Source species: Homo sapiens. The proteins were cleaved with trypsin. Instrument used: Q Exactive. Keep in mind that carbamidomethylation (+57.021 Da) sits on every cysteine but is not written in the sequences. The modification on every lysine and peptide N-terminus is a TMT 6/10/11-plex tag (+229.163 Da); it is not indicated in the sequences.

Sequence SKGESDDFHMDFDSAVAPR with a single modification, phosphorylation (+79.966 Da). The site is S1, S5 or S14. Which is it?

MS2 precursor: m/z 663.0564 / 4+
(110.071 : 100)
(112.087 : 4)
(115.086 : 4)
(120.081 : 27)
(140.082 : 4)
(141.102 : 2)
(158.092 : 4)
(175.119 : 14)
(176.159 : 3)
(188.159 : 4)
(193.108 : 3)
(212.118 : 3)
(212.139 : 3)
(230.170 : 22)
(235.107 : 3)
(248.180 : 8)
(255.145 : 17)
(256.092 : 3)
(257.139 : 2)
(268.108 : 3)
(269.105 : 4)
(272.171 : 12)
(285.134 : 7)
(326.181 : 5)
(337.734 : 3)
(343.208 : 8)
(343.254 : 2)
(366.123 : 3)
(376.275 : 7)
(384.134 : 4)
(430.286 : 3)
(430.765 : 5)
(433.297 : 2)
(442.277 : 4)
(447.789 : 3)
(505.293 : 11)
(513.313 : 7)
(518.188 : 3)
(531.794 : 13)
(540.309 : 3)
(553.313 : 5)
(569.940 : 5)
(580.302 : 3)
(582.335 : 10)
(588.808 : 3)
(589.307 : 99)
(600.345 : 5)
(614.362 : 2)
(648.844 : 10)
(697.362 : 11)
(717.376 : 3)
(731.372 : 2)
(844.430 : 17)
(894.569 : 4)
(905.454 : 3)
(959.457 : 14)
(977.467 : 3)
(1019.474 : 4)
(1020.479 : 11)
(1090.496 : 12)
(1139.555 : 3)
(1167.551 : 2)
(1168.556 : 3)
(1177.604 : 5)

Putting the modification on S14 matches b6++ at 531.794, b7++ at 589.307 and b7 at 1177.604; putting it on S5 does not. The observation of b6++ at 531.794, b7++ at 589.307 and b7 at 1177.604 is consistent with S14 and inconsistent with S1. The modified site is S14, giving SKGESDDFHMDFDS[Phospho]AVAPR.

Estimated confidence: almost certain
Peak identities: 110.071 (imm. H), 589.307 (b7++), 120.081 (imm. F), 230.170 (tag ion), 255.145 (y2-NH3), 844.430 (y8-H3PO4), 959.457 (y9-H3PO4), 175.119 (y1), 531.794 (b6++), 1090.496 (y10-H3PO4), 272.171 (y2), 697.362 (y7-H3PO4), 582.335 (y6-H3PO4), 343.208 (y3), 285.134 (int(FH)), 513.313 (y5), 1177.604 (b7), 430.765 (b4++), 569.940 (b11+++), 326.181 (y3-NH3), 442.277 (y4), 112.087 (imm. R-NH3), 269.105 (int(HM)), 158.092 (y1-NH3), 384.134 (int(HMD)), 580.302 (b7-H2O++), 337.734 (b2++), 731.372 (b9++), 257.139 (int(FH-CO))